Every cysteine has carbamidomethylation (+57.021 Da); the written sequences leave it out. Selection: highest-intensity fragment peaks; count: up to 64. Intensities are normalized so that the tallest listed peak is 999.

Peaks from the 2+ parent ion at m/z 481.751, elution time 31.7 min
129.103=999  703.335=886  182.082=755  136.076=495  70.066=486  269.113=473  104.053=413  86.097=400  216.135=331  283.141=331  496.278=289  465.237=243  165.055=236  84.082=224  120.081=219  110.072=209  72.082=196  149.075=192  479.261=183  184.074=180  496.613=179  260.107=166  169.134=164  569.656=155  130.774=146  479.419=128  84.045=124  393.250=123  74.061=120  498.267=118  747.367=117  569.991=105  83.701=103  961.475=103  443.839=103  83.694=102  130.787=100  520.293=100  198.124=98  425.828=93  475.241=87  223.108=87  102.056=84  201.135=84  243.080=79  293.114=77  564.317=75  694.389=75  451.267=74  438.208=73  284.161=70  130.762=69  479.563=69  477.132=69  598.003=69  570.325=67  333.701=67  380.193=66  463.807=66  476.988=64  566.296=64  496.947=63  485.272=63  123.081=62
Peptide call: SKPGQPVSY, 98%
PTMs: none; Elemental formula: C43H67N11O14; Monoisotopic mass: 961.4869 Da; Share of listed intensity explained: 37%; Bond coverage: 4 of 8; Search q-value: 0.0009; Species: Homo sapiens; Measured neutral mass: 961.487 Da
Labelled peaks:
imm(P) 70.066
imm(V) 72.082
imm(Q-NH3) 84.045
imm(K-NH3) 84.082
imm(Y) 136.076
y1 182.082
b2-H2O 198.124
b2 216.135
y2 269.113
internal PGQ 283.141
internal PVS 284.161
internal PGQP 380.193
y4 465.237
internal PGQPV 479.261
b5 498.267
internal PGQPVS 566.296
b7 694.389
y7 747.367

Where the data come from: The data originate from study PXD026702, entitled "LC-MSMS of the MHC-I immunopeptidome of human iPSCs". Organism: Homo sapiens. Enzyme field: none; sample not digested. Mass spectrometer: Q Exactive HF.